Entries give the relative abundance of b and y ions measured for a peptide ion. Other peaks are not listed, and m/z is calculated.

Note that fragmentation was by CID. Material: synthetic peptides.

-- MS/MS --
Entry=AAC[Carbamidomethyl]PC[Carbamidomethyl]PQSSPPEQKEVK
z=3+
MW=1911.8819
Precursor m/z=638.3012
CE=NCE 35
# MZ	Abundance	annotation
246.1812	0.01	y2
252.1630	0.01	y4^2
303.1122	0.12	b3
400.1649	0.01	b4
429.2400	0.01	y7^2
477.7664	0.01	y8^2
503.3188	0.01	y4
521.2824	0.01	y9^2
560.1956	0.01	b5
564.7984	0.01	y10^2
628.8277	0.02	y11^2
657.2484	0.01	b6
677.3541	0.02	y12^2
757.3694	0.01	y13^2
785.3069	0.01	b7
805.8958	1.00	y14^2
834.3613	0.01	b15^2
857.4727	0.01	y7
872.3389	0.01	b8
885.9111	0.14	y15^2
921.4297	0.01	y16^2
954.5255	0.01	y8
959.3710	0.01	b9
1041.5575	0.01	y9
1128.5895	0.01	y10
1353.7009	0.01	y12
1410.5776	0.01	b13

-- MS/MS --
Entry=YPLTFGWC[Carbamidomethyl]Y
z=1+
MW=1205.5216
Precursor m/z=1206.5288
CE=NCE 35
# MZ	Abundance	annotation
342.1118	0.07	y2
374.2074	0.09	b3
475.2551	0.12	b4
528.1911	0.15	y3
585.2126	0.07	y4
622.3235	0.33	b5
679.3450	0.29	b6
732.2810	0.50	y5
833.3287	0.56	y6
865.4243	1.00	b7
946.4128	0.14	y7
1025.4550	0.99	b8
1043.4656	0.63	y8

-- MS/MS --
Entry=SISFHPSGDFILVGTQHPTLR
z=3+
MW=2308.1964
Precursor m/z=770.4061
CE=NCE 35
# MZ	Abundance	annotation
286.6450	0.01	b5^2
288.1554	0.01	b3
288.2030	0.01	y2
312.1848	0.03	y5^2
335.1714	0.01	b6^2
376.2141	0.01	y6^2
389.2507	0.01	y3
407.1981	0.01	b8^2
426.7379	0.02	y7^2
435.2238	0.01	b4
455.2487	0.06	y8^2
464.7116	0.01	b9^2
486.3035	0.29	y4
504.7829	0.07	y9^2
538.2458	0.02	b10^2
561.3250	0.05	y10^2
572.2827	0.18	b5
594.7878	0.05	b11^2
623.3624	0.18	y5
651.3299	0.06	b12^2
669.3355	0.01	b6
691.4012	0.05	y12^2
700.8641	0.03	b13^2
729.3748	0.02	b14^2
748.9146	0.06	y13^2
751.4210	0.09	y6
756.3675	0.01	b7
777.4254	0.01	y14^2
779.8986	0.01	b15^2
813.3890	0.01	b8
820.9414	0.04	y15^2
843.9279	0.01	b16^2
852.4686	0.07	y7
869.4678	1.00	y16^2
909.4901	0.35	y8
912.4574	0.25	b17^2
928.4159	0.08	b9
937.9972	0.19	y17^2
960.9838	0.02	b18^2
1008.5585	0.14	y9
1011.5076	0.06	b19^2
1011.5314	0.06	y18^2
1055.0475	0.08	y19^2
1068.0497	0.02	b20^2
1075.4844	0.07	b10
1111.5895	0.01	y20^2
1121.6426	0.06	y10
1188.5684	0.16	b11
1301.6525	0.11	b12
1381.7950	0.01	y12
1400.7208	0.04	b13
1457.7423	0.01	b14
1496.8220	0.01	y13
1553.8435	0.01	y14
1558.7900	0.01	b15
1640.8755	0.01	y15
1686.8486	0.01	b16
1737.9282	0.01	y16

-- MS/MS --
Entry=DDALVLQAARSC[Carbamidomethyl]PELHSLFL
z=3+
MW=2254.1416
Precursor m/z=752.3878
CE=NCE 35
# MZ	Abundance	annotation
231.0612	0.01	b2
279.1703	0.07	y2
302.0983	0.01	b3
365.2183	0.01	y6^2
392.2544	0.01	y3
415.1823	0.01	b4
478.2660	0.01	y8^2
479.2864	0.01	y4
514.2507	0.02	b5
527.2880	0.03	b10^2
570.8040	0.02	b11^2
601.7974	0.01	y10^2
616.3453	0.02	y5
627.3348	0.01	b6
650.8193	0.04	b12^2
679.8479	0.03	y11^2
715.3665	0.02	y12^2
729.4294	0.01	y6
755.3934	0.01	b7
763.8670	0.01	b14^2
814.9143	0.01	y14^2
820.4091	0.01	b15^2
826.4305	0.02	b8
858.4720	0.01	y7
871.4564	0.07	y15^2
888.9385	0.01	b16^2
897.4677	0.02	b9
920.9905	0.06	y16^2
932.4545	0.04	b17^2
955.5247	0.07	y8
977.5326	0.02	y17^2
988.9966	1.00	b18^2
1013.0511	0.01	y18^2
1053.5687	0.02	b10
1062.5308	0.46	b19^2
1070.5646	0.01	y19^2
1115.5554	0.01	y9
1140.6007	0.01	b11
1202.5874	0.01	y10
1300.6315	0.01	b12
1358.6885	0.01	y11
1526.7268	0.01	b14
1639.8108	0.01	b15

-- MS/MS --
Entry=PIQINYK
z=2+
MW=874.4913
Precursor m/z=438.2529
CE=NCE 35
# MZ	Abundance	annotation
147.1128	0.01	y1
211.1441	0.21	b2
310.1761	0.03	y2
333.1845	0.01	y5^2
339.2027	0.13	b3
389.7265	0.01	y6^2
424.2191	0.06	y3
452.2867	0.02	b4
537.3031	0.20	y4
566.3297	0.02	b5
665.3617	1.00	y5
729.3930	0.03	b6
778.4457	0.13	y6

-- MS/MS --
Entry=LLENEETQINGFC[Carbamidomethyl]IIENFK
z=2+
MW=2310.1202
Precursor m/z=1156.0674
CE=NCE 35
# MZ	Abundance	annotation
356.2180	0.01	b3
408.2242	0.06	y3
470.2609	0.02	b4
537.2667	0.19	y4
564.2813	0.01	y9^2
599.3035	0.04	b5
621.3028	0.01	y10^2
650.3508	0.21	y5
728.3461	0.07	b6
741.8741	0.01	y12^2
763.4349	0.08	y6
792.3979	0.01	y13^2
829.3938	0.05	b7
921.4406	0.02	y15^2
923.4655	0.46	y7
957.4524	0.20	b8
978.4620	0.05	y16^2
1042.9833	0.12	y17^2
1070.5339	0.46	y8
1070.5364	0.46	b9
1099.5254	0.02	y18^2
1127.5554	0.52	y9
1184.5793	0.09	b10
1241.5983	1.00	y10
1241.6008	1.00	b11
1354.6824	0.42	y11
1388.6692	0.14	b12
1482.7410	0.17	y12
1548.6998	0.04	b13
1583.7887	0.23	y13
1661.7839	0.08	b14
1712.8312	0.08	y14
1774.8680	0.11	b15
1841.8738	0.02	y15
1903.9106	0.04	b16
1955.9167	0.01	y16

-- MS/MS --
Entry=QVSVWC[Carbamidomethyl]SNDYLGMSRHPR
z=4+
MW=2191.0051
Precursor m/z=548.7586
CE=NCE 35
# MZ	Abundance	annotation
175.1190	0.02	y1
189.1154	0.01	y4^3
205.1190	0.01	y3^2
218.1261	0.01	y5^3
228.1343	0.02	b2
261.8063	0.01	y6^3
272.1717	0.02	y2
283.1695	0.07	y4^2
315.1663	0.01	b3
318.5081	0.02	y8^3
372.8625	0.06	y9^3
392.2057	0.02	y6^2
409.2306	0.02	y3
411.2049	0.02	y10^3
414.2347	0.08	b4
420.7165	0.20	y7^2
449.2192	0.08	y11^3
477.2585	0.23	y8^2
478.2299	0.33	y12^3
531.5734	0.40	y13^3
558.7902	0.31	y9^2
565.3317	0.01	y4
600.3140	0.09	b5
616.3036	0.37	y10^2
626.6226	0.04	y15^3
652.3638	0.04	y5
655.6333	0.11	y16^3
673.3051	0.40	b17^3
673.3251	0.40	y11^2
716.8411	1.00	y12^2
760.3447	0.07	b6
783.4042	0.02	y6
796.8564	0.25	y13^2
840.4257	0.01	y7
847.3767	0.01	b7
889.8961	0.05	y14^2
892.3982	0.01	b15^2
939.4304	0.01	y15^2
953.5098	0.01	y8
961.4196	0.01	b8
982.9464	0.01	y16^2
1076.4465	0.01	b9
1239.5099	0.01	b10